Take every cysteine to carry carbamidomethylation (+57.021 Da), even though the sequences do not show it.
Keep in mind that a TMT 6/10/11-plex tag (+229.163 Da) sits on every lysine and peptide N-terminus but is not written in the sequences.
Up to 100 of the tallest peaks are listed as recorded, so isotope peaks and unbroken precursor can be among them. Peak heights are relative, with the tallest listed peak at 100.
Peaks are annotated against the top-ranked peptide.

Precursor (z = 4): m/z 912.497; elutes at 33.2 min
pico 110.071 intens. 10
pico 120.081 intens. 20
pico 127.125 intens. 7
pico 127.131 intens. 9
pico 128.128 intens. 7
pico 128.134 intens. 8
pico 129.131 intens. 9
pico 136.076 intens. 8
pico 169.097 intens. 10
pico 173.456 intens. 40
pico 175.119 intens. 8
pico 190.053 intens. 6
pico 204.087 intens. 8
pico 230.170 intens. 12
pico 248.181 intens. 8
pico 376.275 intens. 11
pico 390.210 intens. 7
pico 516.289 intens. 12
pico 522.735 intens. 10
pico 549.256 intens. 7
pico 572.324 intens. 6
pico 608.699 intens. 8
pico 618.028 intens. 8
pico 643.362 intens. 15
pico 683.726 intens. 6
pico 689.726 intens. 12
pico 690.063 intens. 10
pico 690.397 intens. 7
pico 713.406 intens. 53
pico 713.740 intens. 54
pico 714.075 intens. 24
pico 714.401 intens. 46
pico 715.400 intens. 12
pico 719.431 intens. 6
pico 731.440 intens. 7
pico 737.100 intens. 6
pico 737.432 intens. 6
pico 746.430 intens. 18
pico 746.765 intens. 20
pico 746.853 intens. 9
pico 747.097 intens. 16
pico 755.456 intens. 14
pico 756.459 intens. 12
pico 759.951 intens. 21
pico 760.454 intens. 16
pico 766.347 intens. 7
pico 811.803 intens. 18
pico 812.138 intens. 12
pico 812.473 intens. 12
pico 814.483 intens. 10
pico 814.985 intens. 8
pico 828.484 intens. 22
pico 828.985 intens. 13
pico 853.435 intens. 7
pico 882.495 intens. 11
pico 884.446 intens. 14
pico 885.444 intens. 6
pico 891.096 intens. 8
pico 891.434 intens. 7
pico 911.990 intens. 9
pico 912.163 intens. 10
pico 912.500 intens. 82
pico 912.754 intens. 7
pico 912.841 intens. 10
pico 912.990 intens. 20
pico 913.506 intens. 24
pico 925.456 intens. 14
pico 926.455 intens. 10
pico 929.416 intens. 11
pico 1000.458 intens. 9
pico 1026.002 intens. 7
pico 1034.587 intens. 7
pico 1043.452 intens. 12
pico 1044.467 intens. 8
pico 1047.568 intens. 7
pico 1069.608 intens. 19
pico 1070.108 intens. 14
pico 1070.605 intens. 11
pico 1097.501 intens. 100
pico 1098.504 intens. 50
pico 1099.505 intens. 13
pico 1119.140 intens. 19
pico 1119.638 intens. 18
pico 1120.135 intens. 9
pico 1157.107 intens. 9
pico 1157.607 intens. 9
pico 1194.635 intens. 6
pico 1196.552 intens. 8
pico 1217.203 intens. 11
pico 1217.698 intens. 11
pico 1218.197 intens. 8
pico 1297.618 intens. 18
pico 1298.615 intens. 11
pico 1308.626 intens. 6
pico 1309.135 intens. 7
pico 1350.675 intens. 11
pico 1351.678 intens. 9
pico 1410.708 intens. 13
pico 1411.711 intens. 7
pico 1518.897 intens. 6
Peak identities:
  110.071 immonium H
  120.081 immonium F
  127.125 reporter ion
  127.131 reporter ion
  128.128 reporter ion
  128.134 reporter ion
  129.131 reporter ion
  136.076 immonium Y
  169.097 internal PA
  175.119 y1
  230.170 cleaved tag
  390.210 y3
  549.256 y9^2
  618.028 b13^3
  689.726 b15^3
  690.063 b15^3 13C
  690.397 b15^3 13C2
  713.406 b16^3
  713.740 b16^3 13C
  714.075 b16^3 13C2
  731.440 b9^2
  746.430 b17^3
  746.765 b17^3 13C
  747.097 b17^3 13C2
  759.951 b10^2
  760.454 b10^2 13C
  766.347 y6
  828.484 b11^2
  828.985 b11^2 13C
  912.500 parent^4
  912.754 parent^4 13C
  929.416 y7
  1000.458 y8
  1069.608 b16^2
  1070.108 b16^2 13C
  1070.605 b16^2 13C2
  1097.501 y9
  1098.504 y9 13C
  1099.505 y9 13C2
  1119.140 b17^2
  1119.638 b17^2 13C
  1120.135 b17^2 13C2
  1217.203 b19-H2O^2
  1217.698 b19-H2O^2 13C
  1218.197 b19-H2O^2 13C2
  1297.618 y11
  1298.615 y11 13C
  1350.675 y25-NH3^2
  1410.708 y12
  1411.711 y12 13C
  1518.897 b10
Candidates:
1) LKETAEAFLGHPVTNAVITVPAYFNDSQR [99%]
PTMs: only the fixed ones
Formula: C160[13C]8H262N40[15N]2O48
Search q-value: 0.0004
Protein's organism: Homo sapiens
Measured neutral mass: 3645.959 Da
Order not shown by the fragments: L1-L9, P12-V13, T14-N15, T19-V20, F24-D26, S27-Q28

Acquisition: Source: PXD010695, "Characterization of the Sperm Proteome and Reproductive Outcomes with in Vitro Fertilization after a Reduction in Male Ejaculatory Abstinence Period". Sample: Homo sapiens. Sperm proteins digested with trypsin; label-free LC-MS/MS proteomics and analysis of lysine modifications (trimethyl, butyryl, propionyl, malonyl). Sample conditions: material: sperm from semen; clinical group: normal. Digestion was done with trypsin. Acquisition details: instrument Orbitrap Fusion, fragmentation HCD.